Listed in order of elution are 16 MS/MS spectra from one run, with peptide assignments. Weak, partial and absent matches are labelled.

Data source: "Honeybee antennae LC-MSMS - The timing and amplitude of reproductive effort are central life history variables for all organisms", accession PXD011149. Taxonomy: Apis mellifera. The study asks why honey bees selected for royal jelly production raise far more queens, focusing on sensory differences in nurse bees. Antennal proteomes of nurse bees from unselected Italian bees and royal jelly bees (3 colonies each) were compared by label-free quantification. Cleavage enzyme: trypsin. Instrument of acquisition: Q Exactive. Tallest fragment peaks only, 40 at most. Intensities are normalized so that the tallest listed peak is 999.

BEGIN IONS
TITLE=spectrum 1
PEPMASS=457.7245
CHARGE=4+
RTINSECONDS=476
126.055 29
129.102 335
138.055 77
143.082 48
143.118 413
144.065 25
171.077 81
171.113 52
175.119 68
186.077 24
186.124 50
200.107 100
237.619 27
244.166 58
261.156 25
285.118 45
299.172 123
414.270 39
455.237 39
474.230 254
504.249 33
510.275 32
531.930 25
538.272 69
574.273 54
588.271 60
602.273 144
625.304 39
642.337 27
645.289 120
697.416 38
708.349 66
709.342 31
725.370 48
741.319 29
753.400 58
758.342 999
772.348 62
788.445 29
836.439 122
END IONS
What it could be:
#1 GLM(ox)GRP(ox)GAP(ox)GKP(ox)GNP(ox)GER (very low, 35%)
Identified fragments: 143.082 is int. P(ox)G-CO; 143.118 is a2; 171.077 is int. P(ox)G; 171.113 is b2; 175.119 is y1; 186.124 is int. GK; 237.619 is y4++; 285.118 is int. P(ox)GN; 299.172 is int. P(ox)GK; 474.230 is y4; 504.249 is y15+++; 588.271 is y5; 645.289 is y6; 741.319 is y7-NH3; 758.342 is y7

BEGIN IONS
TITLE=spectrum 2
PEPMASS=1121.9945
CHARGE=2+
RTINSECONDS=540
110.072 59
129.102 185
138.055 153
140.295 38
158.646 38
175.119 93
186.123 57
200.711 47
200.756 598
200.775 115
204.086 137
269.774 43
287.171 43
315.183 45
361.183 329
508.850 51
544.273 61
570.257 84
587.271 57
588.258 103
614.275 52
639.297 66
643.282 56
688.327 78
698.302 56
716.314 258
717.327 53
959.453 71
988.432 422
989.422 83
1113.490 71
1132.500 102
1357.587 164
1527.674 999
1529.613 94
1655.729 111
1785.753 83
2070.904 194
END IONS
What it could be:
#1 GDTGKEGAP(ox)GPQGSP(ox)GPSGTDGER (very low, 35%)
Identified fragments: 175.119 is y1; 186.123 is int. GK; 287.171 is int. TGK; 361.183 is y3; 570.257 is b6-H2O; 588.258 is b6; 688.327 is a8; 698.302 is b8-H2O; 716.314 is b8; 988.432 is y10; 1113.490 is precursor-NH3++; 1132.500 is y12; 1357.587 is y14; 1527.674 is y16; 1655.729 is y18; 2070.904 is y22

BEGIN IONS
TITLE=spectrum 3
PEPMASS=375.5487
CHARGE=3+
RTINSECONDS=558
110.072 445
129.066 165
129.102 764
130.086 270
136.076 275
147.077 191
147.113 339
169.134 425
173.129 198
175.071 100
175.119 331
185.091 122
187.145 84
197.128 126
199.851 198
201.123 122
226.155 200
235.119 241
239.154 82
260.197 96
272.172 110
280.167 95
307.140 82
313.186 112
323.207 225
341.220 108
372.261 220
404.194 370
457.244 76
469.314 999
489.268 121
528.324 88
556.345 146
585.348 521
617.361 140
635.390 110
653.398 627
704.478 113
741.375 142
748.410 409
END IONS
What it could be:
#1 SSTPVPSPPKK (very high, 99%)
Calculated mass: 1123.6237 Da
Precursor error: +0.5 ppm
Bonds covered: 6 of 10
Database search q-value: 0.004
Cleavage: one end was not made by the enzyme
Identified fragments: 129.102 is y1-H2O; 130.086 is y1-NH3; 147.077 is a2; 147.113 is y1; 175.071 is b2; 323.207 is int. PPK; 372.261 is y3; 469.314 is y4; 556.345 is y5; 635.390 is y6-H2O; 653.398 is y6

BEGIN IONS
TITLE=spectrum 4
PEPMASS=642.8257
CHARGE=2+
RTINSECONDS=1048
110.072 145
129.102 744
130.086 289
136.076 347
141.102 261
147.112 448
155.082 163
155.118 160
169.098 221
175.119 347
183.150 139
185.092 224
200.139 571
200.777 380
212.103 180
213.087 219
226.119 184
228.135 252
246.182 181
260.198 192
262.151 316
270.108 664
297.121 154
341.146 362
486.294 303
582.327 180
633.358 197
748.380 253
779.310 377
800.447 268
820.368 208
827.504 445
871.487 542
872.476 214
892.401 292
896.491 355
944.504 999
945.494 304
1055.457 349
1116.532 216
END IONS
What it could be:
#1 APGDPVN(deam)QGLSTK (very high, 98%)
Calculated mass: 1283.6357 Da
Precursor error: +0.9 ppm
Bonds covered: 6 of 12
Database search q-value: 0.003
Identified fragments: 129.102 is y1-H2O; 130.086 is y1-NH3; 141.102 is a2; 147.112 is y1; 169.098 is b2; 226.119 is b3; 270.108 is int. PGD; 341.146 is b4; 633.358 is y6; 748.380 is y7; 944.504 is y9

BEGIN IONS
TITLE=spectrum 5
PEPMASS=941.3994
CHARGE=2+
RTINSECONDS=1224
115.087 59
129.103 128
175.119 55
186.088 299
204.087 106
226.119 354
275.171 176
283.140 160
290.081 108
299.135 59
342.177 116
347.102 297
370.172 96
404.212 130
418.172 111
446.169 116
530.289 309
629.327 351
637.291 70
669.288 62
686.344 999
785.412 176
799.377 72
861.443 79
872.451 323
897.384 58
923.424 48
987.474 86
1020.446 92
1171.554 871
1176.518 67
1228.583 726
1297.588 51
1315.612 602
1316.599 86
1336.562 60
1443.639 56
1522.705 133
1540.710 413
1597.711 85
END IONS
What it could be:
#1 C(cam)EGVVC(cam)GVGASC(cam)DPATNK via the M+1 peak (high, 90%)
Calculated mass: 1879.7863 Da
Bonds covered: 7 of 17
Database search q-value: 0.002
Identified fragments: 129.103 is y1-H2O; 290.081 is b2; 347.102 is b3; 446.169 is b4; 530.289 is y5; 1020.446 is y10; 1176.518 is y12; 1336.562 is y13

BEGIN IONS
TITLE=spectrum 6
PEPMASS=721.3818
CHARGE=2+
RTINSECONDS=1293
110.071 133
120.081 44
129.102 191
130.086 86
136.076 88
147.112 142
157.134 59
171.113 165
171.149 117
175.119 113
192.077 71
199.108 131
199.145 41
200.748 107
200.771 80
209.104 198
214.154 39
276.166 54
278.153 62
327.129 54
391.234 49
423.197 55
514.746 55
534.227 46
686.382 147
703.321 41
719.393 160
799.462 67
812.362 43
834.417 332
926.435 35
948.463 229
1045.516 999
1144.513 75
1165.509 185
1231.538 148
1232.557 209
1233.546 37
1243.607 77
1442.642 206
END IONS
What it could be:
#1 VVPTPNN(deam)GSSELVK (high, 90%)
Calculated mass: 1440.7460 Da
Precursor error: +2.1 ppm
Bonds covered: 6 of 13
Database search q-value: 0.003
Identified fragments: 129.102 is y1-H2O; 130.086 is y1-NH3; 147.112 is y1; 171.113 is int. PT-CO; 171.149 is a2; 199.108 is int. PT; 199.145 is b2; 327.129 is int. PNN(deam); 514.746 is y10-NH3++; 719.393 is y7; 834.417 is y8; 948.463 is y9; 1045.516 is y10; 1243.607 is y12

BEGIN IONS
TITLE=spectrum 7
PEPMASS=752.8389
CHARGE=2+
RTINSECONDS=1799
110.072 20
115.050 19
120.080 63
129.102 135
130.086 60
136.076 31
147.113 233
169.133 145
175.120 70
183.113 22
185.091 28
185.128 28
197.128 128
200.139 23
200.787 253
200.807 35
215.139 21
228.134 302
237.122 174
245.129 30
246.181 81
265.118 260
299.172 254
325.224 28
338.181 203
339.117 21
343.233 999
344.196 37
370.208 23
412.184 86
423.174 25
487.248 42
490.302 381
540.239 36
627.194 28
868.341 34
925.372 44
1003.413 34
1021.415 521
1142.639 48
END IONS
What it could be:
#1 (carb)-ALAANPGPDDSDYR (high, 90%)
Calculated mass: 1503.6590 Da
Precursor error: +2.8 ppm
Bonds covered: 8 of 13
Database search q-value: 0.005
Identified fragments: 115.050 is b1; 136.076 is immonium Y; 175.120 is y1; 200.139 is a2; 228.134 is b2; 299.172 is b3; 338.181 is y2; 370.208 is b4; 540.239 is y4; 1003.413 is y9-H2O; 1021.415 is y9

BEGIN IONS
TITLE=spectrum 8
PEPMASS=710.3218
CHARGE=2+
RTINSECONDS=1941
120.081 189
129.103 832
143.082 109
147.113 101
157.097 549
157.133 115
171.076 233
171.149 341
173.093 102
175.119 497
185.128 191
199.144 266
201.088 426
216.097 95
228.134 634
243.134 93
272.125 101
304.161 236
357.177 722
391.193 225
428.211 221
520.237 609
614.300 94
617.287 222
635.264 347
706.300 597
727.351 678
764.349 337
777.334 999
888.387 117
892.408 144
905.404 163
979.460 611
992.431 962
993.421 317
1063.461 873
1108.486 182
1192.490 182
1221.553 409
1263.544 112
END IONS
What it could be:
#1 (carb)-LAEASQAADESER (high, 90%)
Calculated mass: 1418.6274 Da
Precursor error: +1.2 ppm
Bonds covered: 12 of 12
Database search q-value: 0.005
Identified fragments: 129.103 is a1; 143.082 is int. AA; 157.097 is b1; 173.093 is int. AE-CO; 175.119 is y1; 201.088 is int. AE; 216.097 is int. SQ; 228.134 is b2; 272.125 is int. AEA; 304.161 is y2; 357.177 is b3; 391.193 is y3; 428.211 is b4; 520.237 is y4; 635.264 is y5; 706.300 is y6; 777.334 is y7; 905.404 is y8; 992.431 is y9; 1063.461 is y10; 1263.544 is y12

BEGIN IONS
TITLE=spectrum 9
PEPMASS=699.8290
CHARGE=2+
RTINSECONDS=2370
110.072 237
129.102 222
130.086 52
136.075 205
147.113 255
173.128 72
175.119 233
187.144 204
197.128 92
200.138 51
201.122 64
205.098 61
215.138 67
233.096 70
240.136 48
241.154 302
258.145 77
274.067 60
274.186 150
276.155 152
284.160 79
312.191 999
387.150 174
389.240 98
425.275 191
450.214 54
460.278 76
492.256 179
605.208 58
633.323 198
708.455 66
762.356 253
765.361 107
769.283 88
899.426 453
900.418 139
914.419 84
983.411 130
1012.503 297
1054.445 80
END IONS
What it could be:
#1 (carb)-DDILHETEEVR (high, 85%)
Calculated mass: 1397.6423 Da
Precursor error: +0.8 ppm
Bonds covered: 7 of 10
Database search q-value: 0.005
Identified fragments: 110.072 is immonium H; 175.119 is y1; 274.067 is b2; 274.186 is y2; 387.150 is b3; 450.214 is y7++; 633.323 is y5; 762.356 is y6; 899.426 is y7; 1012.503 is y8

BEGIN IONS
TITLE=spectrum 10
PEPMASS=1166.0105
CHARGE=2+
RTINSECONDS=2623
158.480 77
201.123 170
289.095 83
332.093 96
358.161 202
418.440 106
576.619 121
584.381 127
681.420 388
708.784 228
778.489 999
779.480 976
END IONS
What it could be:
#1 DIEVMC(cam)QDC(cam)DNGDPPPIVQK via the M+1 peak (low, 60%)
Identified fragments: 201.123 is a2; 289.095 is int. C(cam)Q; 358.161 is b3; 584.381 is y5; 681.420 is y6; 778.489 is y7

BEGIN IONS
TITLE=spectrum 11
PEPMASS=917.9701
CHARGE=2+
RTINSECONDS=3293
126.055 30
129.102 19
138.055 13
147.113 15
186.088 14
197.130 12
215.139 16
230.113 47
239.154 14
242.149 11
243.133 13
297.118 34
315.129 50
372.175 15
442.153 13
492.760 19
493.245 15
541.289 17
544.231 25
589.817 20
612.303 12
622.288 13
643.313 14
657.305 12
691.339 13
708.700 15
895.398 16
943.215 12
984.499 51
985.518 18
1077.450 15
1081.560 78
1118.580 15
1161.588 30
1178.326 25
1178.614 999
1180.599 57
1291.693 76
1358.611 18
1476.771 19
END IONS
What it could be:
#1 TQEGQLPPPPVMWAQR (high, 90%)
Calculated mass: 1833.9196 Da
Precursor error: +3.3 ppm
Bonds covered: 7 of 15
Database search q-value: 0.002
Cleavage: one end was not made by the enzyme
Identified fragments: 186.088 is int. GQ; 197.130 is int. PV; 230.113 is b2; 242.149 is int. QL; 297.118 is int. QEG-H2O; 315.129 is int. QEG; 492.760 is y8++; 541.289 is y9++; 544.231 is b5; 589.817 is y10++; 691.339 is y5; 984.499 is y8; 1081.560 is y9; 1161.588 is y10-NH3; 1178.614 is y10; 1291.693 is y11; 1476.771 is y13

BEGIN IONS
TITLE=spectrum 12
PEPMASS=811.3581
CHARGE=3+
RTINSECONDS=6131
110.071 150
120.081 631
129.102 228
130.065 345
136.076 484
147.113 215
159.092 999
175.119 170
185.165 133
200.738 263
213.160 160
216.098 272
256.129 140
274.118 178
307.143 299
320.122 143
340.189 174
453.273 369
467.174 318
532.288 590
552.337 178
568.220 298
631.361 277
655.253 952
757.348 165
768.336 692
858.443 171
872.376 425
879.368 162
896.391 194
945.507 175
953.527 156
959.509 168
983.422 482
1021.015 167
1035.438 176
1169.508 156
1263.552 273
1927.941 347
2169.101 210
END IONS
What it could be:
#1 PASSWLDDYIDWSQLSTC(cam)C(cam)K (very high, 99%)
Calculated mass: 2431.0460 Da
Precursor error: +2.6 ppm
Bonds covered: 13 of 19
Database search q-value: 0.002
Identified fragments: 129.102 is y1-H2O; 136.076 is immonium Y; 147.113 is y1; 159.092 is immonium W; 216.098 is int. SQ; 256.129 is b3; 274.118 is int. SW; 307.143 is y2; 467.174 is y3; 568.220 is y4; 655.253 is y5; 757.348 is b7; 768.336 is y6; 872.376 is b8; 879.368 is y7-NH3; 896.391 is y7; 983.422 is y8; 1035.438 is b9; 1169.508 is y9; 1263.552 is b11

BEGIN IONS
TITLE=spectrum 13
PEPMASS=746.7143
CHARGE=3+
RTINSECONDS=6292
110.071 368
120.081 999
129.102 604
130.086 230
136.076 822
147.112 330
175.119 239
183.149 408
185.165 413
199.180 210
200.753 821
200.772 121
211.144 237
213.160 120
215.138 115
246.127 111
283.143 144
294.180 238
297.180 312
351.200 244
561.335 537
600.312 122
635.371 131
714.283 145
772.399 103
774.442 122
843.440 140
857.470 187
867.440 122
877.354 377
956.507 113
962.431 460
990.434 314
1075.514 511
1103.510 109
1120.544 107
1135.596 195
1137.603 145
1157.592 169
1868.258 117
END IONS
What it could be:
#1 VLGFC(cam)DYILPSDKFPIGFK and a sodium ion in place of a proton (+21.982 Da), position not fixed by the fragments (high, 90%)
Identified fragments: 120.081 is immonium F; 129.102 is y1-H2O; 130.086 is y1-NH3; 136.076 is immonium Y; 147.112 is y1; 183.149 is int. LP-CO; 185.165 is a2; 211.144 is int. LP; 213.160 is b2; 294.180 is y2; 351.200 is y3; 561.335 is y5; 714.283 is b6; 877.354 is b7; 962.431 is a8; 990.434 is b8; 1075.514 is a9; 1103.510 is b9; 1135.596 is y10

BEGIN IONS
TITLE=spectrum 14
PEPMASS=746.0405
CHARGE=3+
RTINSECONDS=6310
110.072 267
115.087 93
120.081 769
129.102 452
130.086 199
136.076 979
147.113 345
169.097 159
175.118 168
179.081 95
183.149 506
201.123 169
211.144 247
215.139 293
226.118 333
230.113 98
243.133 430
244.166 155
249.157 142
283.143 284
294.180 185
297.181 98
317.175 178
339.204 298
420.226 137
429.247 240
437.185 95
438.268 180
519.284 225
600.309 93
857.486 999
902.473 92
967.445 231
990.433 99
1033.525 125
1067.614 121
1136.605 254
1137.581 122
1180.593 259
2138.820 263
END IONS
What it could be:
#1 VTQAATQAAANAAVNELMDAFK via the M+1 peak (low, 55%)
Identified fragments: 120.081 is immonium F; 129.102 is y1-H2O; 130.086 is y1-NH3; 147.113 is y1; 201.123 is b2; 294.180 is y2; 967.445 is y8; 1137.581 is y10

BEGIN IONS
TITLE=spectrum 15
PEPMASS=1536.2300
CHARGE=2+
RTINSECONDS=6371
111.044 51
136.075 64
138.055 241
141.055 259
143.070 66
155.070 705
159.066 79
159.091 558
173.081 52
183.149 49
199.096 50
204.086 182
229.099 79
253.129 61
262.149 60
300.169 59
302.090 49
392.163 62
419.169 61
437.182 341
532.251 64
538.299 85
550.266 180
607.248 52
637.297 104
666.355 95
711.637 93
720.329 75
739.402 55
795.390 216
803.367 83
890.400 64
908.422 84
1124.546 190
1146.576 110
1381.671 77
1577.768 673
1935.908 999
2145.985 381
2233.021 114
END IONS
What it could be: none found

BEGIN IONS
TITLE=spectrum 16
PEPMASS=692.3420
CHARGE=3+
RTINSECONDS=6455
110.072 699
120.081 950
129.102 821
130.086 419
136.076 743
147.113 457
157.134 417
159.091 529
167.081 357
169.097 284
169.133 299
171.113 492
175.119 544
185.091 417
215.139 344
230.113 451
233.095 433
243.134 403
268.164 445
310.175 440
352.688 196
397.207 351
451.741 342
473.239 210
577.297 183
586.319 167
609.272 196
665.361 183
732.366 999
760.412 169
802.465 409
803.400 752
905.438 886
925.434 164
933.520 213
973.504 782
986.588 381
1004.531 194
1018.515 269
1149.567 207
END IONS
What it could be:
#1 EMPTPAVAQMLSTMLYYK via the M+1 peak (high, 90%)
Calculated mass: 2072.9985 Da
Bonds covered: 7 of 17
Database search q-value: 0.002
Identified fragments: 129.102 is y1-H2O; 130.086 is y1-NH3; 136.076 is immonium Y; 147.113 is y1; 233.095 is a2; 268.164 is int. PAV; 310.175 is y2; 473.239 is y3; 586.319 is y4; 609.272 is b6-H2O; 905.438 is y7; 925.434 is b9; 1018.515 is y8; 1149.567 is y9